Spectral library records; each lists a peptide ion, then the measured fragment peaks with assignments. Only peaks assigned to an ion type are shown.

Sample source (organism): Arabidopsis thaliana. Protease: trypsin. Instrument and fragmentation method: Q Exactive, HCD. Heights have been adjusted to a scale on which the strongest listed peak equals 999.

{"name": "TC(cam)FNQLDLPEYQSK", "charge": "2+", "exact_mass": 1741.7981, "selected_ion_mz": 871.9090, "peaks": [[101.071, 232, "immonium Q"], [120.081, 330, "immonium F"], [129.103, 189, "y1-H2O"], [234.091, 115, "a2"], [234.146, 178, "y2"], [262.087, 582, "b2"], [362.207, 136, "y3"], [409.157, 103, "b3"], [518.225, 210, "int. PEYQ"], [525.269, 288, "y4"], [751.364, 999, "y6"], [864.447, 321, "y7"], [979.476, 238, "y8"], [1092.560, 130, "y9"]]}
Conf.: almost certain

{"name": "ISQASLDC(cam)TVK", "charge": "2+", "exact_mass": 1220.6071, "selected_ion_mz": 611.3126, "peaks": [[101.071, 425, "immonium Q"], [129.103, 183, "y1-H2O"], [147.113, 242, "y1"], [173.129, 356, "a2"], [201.124, 220, "b2"], [216.099, 367, "int. SQ"], [287.136, 134, "int. SQA"], [311.171, 191, "b3-H2O"], [347.231, 117, "y3"], [502.249, 417, "y9-H2O++"], [507.260, 451, "y4"], [622.288, 614, "y5"], [735.374, 334, "y6"], [822.406, 944, "y7"], [893.443, 999, "y8"], [1004.476, 220, "y9-NH3"], [1021.508, 114, "y9"], [1108.533, 311, "y10"]]}
Conf.: almost certain